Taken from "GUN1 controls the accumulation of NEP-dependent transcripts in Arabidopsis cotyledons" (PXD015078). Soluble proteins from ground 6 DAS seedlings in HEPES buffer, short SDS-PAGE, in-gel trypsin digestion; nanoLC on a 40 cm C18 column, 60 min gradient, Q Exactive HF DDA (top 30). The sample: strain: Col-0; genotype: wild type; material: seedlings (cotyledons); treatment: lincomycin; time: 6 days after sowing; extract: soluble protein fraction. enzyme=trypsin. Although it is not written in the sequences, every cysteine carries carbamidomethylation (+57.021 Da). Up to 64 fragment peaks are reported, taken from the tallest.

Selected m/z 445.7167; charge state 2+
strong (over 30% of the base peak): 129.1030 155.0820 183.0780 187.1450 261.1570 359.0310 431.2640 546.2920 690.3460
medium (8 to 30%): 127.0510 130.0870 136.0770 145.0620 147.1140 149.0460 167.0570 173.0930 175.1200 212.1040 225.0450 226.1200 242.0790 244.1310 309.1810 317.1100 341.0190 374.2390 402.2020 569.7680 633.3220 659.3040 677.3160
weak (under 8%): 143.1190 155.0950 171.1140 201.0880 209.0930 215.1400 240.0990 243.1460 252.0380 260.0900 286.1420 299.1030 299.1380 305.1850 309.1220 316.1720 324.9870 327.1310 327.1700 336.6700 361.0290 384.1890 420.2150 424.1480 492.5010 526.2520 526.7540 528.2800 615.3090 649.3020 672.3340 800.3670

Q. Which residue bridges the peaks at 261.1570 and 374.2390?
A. Taking the difference yields 113.0820, in agreement with leucine or isoleucine (L/I), residue mass 113.0841.

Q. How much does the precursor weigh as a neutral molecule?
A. 889.419 Da = 2 × (m/z − 1.00728).

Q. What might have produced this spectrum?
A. EAGSDGINK (prob. 99%)

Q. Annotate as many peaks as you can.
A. 147.1140 y1 +K; 261.1570 y2 +N; 374.2390 y3 +I; 431.2640 y4 +G; 546.2920 y5 +D; 633.3220 y6 +S; 690.3460 y7 +G; 201.0880 b2 +EA; 129.1030 y1-H2O; 130.0870 y1-NH3; 243.1460 y2-H2O; 244.1310 y2-NH3; 528.2800 y5-H2O; 615.3090 y6-H2O; 672.3340 y7-H2O; 336.6700 y7-H2O++; 183.0780 b2-H2O; 240.0990 b3-H2O; 327.1310 b4-H2O; 173.0930 a2; 242.0790 internal-GSD-H2O; 260.0900 internal-GSD; 286.1420 internal-DGI; 317.1100 internal-GSDG

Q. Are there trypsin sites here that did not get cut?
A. It has none.

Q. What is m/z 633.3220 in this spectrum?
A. The peak at m/z 633.3220 comes from y6, that is, the last 6 residues (SDGINK), charge 1+.